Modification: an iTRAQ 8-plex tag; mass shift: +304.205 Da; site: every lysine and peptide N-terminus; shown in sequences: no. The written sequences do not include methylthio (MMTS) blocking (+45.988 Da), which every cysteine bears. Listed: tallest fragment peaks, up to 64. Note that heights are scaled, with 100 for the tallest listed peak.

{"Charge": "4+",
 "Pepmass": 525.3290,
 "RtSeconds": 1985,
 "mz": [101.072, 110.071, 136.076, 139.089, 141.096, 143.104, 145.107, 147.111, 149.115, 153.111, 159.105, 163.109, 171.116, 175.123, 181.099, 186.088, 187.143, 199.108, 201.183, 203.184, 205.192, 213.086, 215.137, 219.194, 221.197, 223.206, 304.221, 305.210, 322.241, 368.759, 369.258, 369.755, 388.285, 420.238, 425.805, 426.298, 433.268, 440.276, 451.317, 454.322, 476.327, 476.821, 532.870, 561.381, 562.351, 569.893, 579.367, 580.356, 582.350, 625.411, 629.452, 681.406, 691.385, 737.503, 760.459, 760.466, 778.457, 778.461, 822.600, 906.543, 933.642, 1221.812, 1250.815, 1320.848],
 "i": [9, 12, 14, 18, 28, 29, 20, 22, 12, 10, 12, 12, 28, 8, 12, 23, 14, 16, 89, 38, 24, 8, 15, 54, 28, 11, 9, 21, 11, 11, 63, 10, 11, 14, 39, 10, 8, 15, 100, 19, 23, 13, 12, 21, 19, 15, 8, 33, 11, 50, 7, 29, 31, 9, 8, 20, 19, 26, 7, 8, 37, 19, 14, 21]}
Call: KITIGQAPTEK
Confidence: 99%
PTMs: only the fixed ones | Monoisotopic mass: 2097.2926 Da | Mass error: -2.7 ppm | From protein: C-1-tetrahydrofolate synthase, cytoplasmic (MTHFD1, P11586) | Protein positions: 543-553 | Protein's organism: Homo sapiens | Neutral mass: 2097.287 Da | Order not fixed by the main ion series: none
Peak assignments: 451.317 is y1 | 580.356 is y2 | 681.406 is y3 | 778.461 is y4 | 737.503 is b1 | 369.258 is b1^2 | 425.805 is b2^2 | 476.327 is b3^2 | 532.870 is b4^2 | 561.381 is b5^2 | 625.411 is b6^2 | 1320.848 is b7 | 562.351 is y2-H2O | 760.459 is y4-H2O | 933.642 is b3-H2O | 822.600 is a2 | 101.072 is Q immonium

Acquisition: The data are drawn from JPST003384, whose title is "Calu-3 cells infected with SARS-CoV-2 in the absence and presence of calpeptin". This sample is of Homo sapiens origin. Experimental condition: strain: Calu-3; material: cells. Digestion of the proteins employed trypsin. Instrument = TripleTOF 5600.